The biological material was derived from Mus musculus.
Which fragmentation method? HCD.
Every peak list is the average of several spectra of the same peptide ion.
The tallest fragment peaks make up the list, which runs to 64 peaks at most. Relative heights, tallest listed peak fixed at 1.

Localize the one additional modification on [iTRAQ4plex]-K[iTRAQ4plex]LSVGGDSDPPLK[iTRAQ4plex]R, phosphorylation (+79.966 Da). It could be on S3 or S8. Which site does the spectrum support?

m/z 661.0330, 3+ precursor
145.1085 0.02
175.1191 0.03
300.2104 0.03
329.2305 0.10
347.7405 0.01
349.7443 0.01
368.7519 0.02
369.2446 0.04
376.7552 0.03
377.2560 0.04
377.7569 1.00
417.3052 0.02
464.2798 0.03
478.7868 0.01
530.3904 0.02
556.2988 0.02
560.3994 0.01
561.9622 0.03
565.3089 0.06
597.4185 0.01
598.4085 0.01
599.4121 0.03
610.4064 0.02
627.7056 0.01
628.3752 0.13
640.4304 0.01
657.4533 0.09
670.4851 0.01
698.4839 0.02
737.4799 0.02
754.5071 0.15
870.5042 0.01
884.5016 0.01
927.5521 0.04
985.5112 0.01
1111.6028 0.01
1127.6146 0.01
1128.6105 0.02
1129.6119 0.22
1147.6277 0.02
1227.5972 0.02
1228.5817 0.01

Site = S3; peptide = [iTRAQ4plex]-K[iTRAQ4plex]LS[Phospho]VGGDSDPPLK[iTRAQ4plex]R. The observation of y7^2 at 478.7868 and y9 at 1128.6105 is consistent with S3 and inconsistent with S8.

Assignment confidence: 0.99
Peak assignments: 145.1085 -> tag ion, 175.1191 -> y1, 300.2104 -> b3-H3PO4^2, 329.2305 -> y4^2, 349.7443 -> b4-H3PO4^2, 369.2446 -> y5-NH3^2, 377.7569 -> y5^2, 417.3052 -> b1, 464.2798 -> b7-H3PO4^2, 478.7868 -> y7^2, 530.3904 -> b2, 556.2988 -> y9-NH3^2, 560.3994 -> y3, 565.3089 -> b9-H3PO4^2, 599.4121 -> b3-H3PO4, 628.3752 -> parent-H3PO4^3, 640.4304 -> y4-NH3, 657.4533 -> y4, 698.4839 -> b4-H3PO4, 737.4799 -> y5-NH3, 754.5071 -> y5, 927.5521 -> b7-H3PO4, 1128.6105 -> y9, 1129.6119 -> b9-H3PO4, 1227.5972 -> b9, 1228.5817 -> b9 M+1